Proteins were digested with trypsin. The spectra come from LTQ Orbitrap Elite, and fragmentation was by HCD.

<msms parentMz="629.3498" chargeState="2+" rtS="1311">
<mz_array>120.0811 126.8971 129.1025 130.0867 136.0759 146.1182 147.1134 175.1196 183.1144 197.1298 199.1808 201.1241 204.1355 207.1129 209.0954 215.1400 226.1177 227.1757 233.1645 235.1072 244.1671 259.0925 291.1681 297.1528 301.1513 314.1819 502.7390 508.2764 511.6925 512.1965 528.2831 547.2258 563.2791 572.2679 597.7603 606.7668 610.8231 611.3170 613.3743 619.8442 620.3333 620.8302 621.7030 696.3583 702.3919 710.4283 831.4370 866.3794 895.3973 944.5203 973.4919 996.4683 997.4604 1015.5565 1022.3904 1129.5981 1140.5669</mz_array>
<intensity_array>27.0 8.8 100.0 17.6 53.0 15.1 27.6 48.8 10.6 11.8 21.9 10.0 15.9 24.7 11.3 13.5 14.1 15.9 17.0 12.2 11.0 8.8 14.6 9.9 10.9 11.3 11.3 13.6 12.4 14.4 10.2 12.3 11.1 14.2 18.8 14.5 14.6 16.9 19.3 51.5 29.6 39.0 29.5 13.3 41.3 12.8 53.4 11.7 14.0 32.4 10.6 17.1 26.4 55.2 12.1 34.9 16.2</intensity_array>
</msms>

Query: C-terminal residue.
That is arginine (R).

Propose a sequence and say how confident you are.
KNALESAALNAR, probability 99%

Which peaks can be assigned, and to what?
{"y1": 175.1196, "y7": 702.3919, "y8": 831.4370, "y9": 944.5203, "y10": 1015.5565, "y11": 1129.5981, "b3": 314.1819, "b2-NH3": 226.1177}

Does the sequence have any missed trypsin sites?
After K1; 1 in total.

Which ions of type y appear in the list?
y1, y7, y8, y9, y10 and y11.

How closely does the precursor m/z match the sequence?
The calculated m/z is 629.3491, so the error is +1.1 ppm.